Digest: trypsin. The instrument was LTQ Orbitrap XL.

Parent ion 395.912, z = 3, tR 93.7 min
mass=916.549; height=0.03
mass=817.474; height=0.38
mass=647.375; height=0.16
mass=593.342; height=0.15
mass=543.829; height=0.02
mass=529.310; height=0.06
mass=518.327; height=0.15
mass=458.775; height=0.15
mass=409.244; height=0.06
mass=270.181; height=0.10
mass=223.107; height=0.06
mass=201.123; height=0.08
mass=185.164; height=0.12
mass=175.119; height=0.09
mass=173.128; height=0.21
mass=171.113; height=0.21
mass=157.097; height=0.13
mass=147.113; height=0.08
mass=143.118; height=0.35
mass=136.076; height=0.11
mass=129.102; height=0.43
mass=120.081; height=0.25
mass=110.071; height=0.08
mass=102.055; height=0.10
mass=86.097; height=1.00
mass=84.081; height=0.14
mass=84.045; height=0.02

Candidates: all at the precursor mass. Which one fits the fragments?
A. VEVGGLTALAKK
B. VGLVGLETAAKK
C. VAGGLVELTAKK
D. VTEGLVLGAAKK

B. A count of matched b and y ions gives 2 for A, 10 for B, 3 for C and 3 for D.

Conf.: 0.99
Fragment assignments: 84.045 [Imm-E-H2O], 84.081 [Imm-K-NH3], 86.097 [Imm-L/I], 102.055 [Imm-E], 129.102 [a(2)], 143.118 [internal GL-CO], 147.113 [y(1)], 157.097 [b(2)], 171.113 [internal GL], 270.181 [b(3)], 409.244 [y(8)++], 458.775 [y(9)++], 518.327 [y(5)], 543.829 [y(11)++], 647.375 [y(6)], 817.474 [y(8)], 916.549 [y(9)]